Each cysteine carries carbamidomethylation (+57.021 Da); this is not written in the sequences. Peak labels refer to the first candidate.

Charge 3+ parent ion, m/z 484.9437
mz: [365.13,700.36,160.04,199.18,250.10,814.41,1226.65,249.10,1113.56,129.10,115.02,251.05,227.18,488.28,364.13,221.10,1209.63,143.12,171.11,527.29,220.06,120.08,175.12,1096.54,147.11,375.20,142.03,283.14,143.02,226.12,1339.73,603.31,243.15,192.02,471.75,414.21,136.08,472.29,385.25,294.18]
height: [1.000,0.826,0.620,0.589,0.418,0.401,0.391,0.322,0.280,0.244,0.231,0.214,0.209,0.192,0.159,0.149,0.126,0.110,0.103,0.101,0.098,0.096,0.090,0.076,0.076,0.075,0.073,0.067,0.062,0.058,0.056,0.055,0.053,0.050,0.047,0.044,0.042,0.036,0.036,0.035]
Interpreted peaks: y1 = 175.12; y3 = 375.20; y4 = 488.28; y5 = 603.31; y6 = 700.36; y7 = 814.41; y8++ = 471.75; y10 = 1113.56; y11 = 1226.65; y12 = 1339.73; b2 = 227.18; y10-NH3 = 1096.54; y11-NH3 = 1209.63; a2 = 199.18; internal-IG-CO = 143.12; internal-IG = 171.11; internal-NK = 243.15; internal-GNKN = 414.21
Shortlist:
  LLIGNKNPDLAER | 0.99
Calculated mass: 1451.8096 Da
Share of listed intensity explained: 47%
Bonds covered: 10 of 12
Precursor neutral mass: 1451.809 Da
Order not fixed by the main ion series: G4-N5, A11-E12

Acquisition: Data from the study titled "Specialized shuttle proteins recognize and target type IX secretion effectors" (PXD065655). Taxon: Flavobacterium johnsoniae. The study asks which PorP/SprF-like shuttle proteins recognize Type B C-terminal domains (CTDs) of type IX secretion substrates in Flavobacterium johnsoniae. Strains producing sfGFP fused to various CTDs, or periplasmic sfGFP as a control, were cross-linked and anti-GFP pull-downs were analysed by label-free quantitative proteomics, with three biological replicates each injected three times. Sample conditions: strain: CJ1827 (streptomycin-resistant derivative of ATCC 17061); material: cell lysate; medium: Casitone Yeast Extract (CYE); extract: anti-GFP co-immunoprecipitation after DSSO cross-linking. The protein sample was treated with trypsin for digestion. Acquired on Q Exactive Plus. Where isotope peaks gave a fragment's charge, it was converted to its singly charged m/z.